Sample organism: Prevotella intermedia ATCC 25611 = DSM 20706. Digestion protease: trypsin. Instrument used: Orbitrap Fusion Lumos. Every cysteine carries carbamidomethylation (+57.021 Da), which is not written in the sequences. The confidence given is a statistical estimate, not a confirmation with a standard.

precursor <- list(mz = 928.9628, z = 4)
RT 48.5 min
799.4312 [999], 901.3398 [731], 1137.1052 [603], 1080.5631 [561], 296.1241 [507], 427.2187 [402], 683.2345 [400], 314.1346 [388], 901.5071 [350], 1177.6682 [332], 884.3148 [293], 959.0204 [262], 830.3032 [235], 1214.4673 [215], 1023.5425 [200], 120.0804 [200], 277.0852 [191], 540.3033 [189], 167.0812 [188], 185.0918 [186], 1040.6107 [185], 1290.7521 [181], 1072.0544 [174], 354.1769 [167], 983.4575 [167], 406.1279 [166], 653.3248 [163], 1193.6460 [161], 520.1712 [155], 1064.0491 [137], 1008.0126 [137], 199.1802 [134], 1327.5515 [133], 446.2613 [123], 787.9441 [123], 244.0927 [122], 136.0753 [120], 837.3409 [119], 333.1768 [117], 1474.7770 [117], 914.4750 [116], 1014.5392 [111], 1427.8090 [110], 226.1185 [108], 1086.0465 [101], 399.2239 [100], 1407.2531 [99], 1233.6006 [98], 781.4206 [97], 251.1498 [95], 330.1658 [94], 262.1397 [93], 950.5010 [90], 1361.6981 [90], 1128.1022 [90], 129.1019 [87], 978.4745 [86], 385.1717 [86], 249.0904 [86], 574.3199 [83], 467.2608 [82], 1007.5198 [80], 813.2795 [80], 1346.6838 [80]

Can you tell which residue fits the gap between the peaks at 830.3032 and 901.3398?
Subtraction gives 71.0366, which matches the residue mass of alanine (A) (71.0371).

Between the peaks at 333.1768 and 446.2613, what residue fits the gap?
The spacing comes out at 113.0845. That corresponds to leucine or isoleucine (L/I), residue mass 113.0841.

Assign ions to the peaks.
262.1397 is y2; 333.1768 is y3; 446.2613 is y4; 574.3199 is y5; 799.4312 is y7; 1040.6107 is y9; 1177.6682 is y10; 1290.7521 is y11; 1427.8090 is y12; 787.9441 is y13++; 901.5071 is y16++; 959.0204 is y17++; 1023.5425 is y18++; 1080.5631 is y19++; 1137.1052 is y20++; 1193.6460 is y21++; 277.0852 is b2; 406.1279 is b3; 520.1712 is b4; 683.2345 is b5; 830.3032 is b6; 901.3398 is b7; 1214.4673 is b10; 1327.5515 is b11; 129.1019 is y1-H2O; 781.4206 is y7-H2O; 950.5010 is y17-NH3++; 1014.5392 is y18-H2O++; 1072.0544 is y19-NH3++; 1128.1022 is y20-H2O++; 813.2795 is b6-NH3; 837.3409 is b7-CH4SO; 884.3148 is b7-NH3; 249.0904 is a2; 167.0812 is PS-H2O internal; 185.0918 is PS internal; 226.1185 is PQ internal; 244.0927 is EN internal; 251.1498 is HL internal; 296.1241 is PSE-H2O internal; 314.1346 is PSE internal; 330.1658 is SEL internal; 354.1769 is PQQ internal; 385.1717 is APSE internal; 427.2187 is PSEL internal; 467.2608 is PQQL internal; 540.3033 is PSELI internal; 653.3248 is PQQLAD internal; 120.0804 is immonium F; 136.0753 is immonium Y

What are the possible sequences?
M(+15.99)EENYFAPSELIINEDGGIFHLHLKPQQLADK
ID confidence: very strong